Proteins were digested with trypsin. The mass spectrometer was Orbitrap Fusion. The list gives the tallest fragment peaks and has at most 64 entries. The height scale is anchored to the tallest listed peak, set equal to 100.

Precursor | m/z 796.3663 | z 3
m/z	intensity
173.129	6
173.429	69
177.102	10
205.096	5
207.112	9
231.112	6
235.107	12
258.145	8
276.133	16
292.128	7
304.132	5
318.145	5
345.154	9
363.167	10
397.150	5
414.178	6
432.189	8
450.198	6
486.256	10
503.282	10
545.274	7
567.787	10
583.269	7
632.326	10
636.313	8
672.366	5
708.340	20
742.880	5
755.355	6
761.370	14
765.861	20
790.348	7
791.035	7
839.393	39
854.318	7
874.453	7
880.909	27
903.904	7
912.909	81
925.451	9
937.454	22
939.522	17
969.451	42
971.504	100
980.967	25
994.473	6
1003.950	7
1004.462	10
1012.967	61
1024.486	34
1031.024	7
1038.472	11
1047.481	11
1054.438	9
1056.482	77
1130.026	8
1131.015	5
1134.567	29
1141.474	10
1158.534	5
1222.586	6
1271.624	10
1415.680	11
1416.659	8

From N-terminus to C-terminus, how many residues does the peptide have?
21 residues in total.

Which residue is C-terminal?
Lysine (K)

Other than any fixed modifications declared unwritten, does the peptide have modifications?
Yes, it has oxidation on M7.

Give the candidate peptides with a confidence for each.
1. AGFSSIM[Oxidation]FDGSHYPIEENIEK (confidence 0.99)

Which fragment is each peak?
GF-CO internal at 177.102, GF internal at 205.096, FS-CO internal at 207.112, FS internal at 235.107, y2-H2O at 258.145, b3 at 276.133, GFS internal at 292.128, b4-H2O at 345.154, b4 at 363.167, DGSH internal at 397.150, b5-H2O at 432.189, b5 at 450.198, y8(2+) at 486.256, y4 at 503.282, b6-H2O at 545.274, y9(2+) at 567.787, PIEEN internal at 583.269, y5 at 632.326, y10(2+) at 636.313, y12(2+) at 708.340, y6 at 761.370, y13(2+) at 765.861, y14(2+) at 839.393, y7 at 874.453, y15-CH4SO(2+) at 880.909, y15-H2O(2+) at 903.904, y15(2+) at 912.909, y16-CH4SO(2+) at 937.454, y16(2+) at 969.451, y8 at 971.504, y17-CH4SO(2+) at 980.967, y17-NH3(2+) at 1004.462, y17(2+) at 1012.967, b19(2+) at 1056.482, y19(2+) at 1130.026, y9 at 1134.567, y20(2+) at 1158.534, y10 at 1271.624, y12 at 1415.680

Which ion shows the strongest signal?
The signal at m/z 971.504 corresponds to y8, namely the last 8 residues (PIEENIEK), charge 1+.

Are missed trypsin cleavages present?
No missed cleavages.

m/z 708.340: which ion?
For m/z 708.340, the assignment is y12(2+): the last 12 residues (GSHYPIEENIEK), charge 2+.